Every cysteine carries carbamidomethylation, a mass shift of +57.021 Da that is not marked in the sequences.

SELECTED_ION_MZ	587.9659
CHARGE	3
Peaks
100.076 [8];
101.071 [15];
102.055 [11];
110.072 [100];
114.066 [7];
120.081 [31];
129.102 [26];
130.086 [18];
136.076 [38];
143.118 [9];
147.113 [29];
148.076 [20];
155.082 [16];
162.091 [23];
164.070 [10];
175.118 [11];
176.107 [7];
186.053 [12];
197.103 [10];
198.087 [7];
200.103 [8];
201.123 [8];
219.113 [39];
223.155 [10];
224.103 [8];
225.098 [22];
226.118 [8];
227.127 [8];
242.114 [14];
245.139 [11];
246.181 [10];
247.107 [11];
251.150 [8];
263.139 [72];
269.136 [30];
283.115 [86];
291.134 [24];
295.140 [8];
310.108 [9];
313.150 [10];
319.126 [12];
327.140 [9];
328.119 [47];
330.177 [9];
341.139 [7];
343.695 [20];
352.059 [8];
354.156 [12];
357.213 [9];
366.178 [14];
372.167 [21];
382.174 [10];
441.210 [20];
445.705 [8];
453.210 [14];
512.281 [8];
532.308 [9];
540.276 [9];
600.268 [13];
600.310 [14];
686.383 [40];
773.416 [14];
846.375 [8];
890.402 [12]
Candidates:
1. (+26)-TYFSHIDVSPGSAQVK - 0.40
Observed mass: 1760.876 Da
Peak labels:
100.076,a1
101.071,imm(Q)
110.072,imm(H)
120.081,imm(F)
129.102,y1-H2O
130.086,y1-NH3
136.076,imm(Y)
147.113,y1
224.103,internal SPG-H2O
242.114,internal SPG
246.181,y2
263.139,a2
291.134,b2
313.150,internal PGSA
343.695,y7 2+
354.156,internal FSH-H2O
357.213,y3-NH3
366.178,internal HID
372.167,internal FSH
441.210,internal PGSAQ
445.705,b7 2+
453.210,internal SHID
532.308,y5
540.276,internal PGSAQV
686.383,y7
773.416,y8
890.402,b7

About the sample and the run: The sample was sourced from Rattus norvegicus. Scent marks, urine or clitoral gland extracts diluted in 25 mM ammonium bicarbonate, in-solution trypsin digestion; nanoLC C18 (50 cm) 3-40% acetonitrile gradient, Q Exactive or Q Exactive HF, DDA top-10 HCD, label-free quantification. The sample: method: nanoLC-MS/MS, data-dependent acquisition, label-free. Proteins were subjected to digestion with trypsin.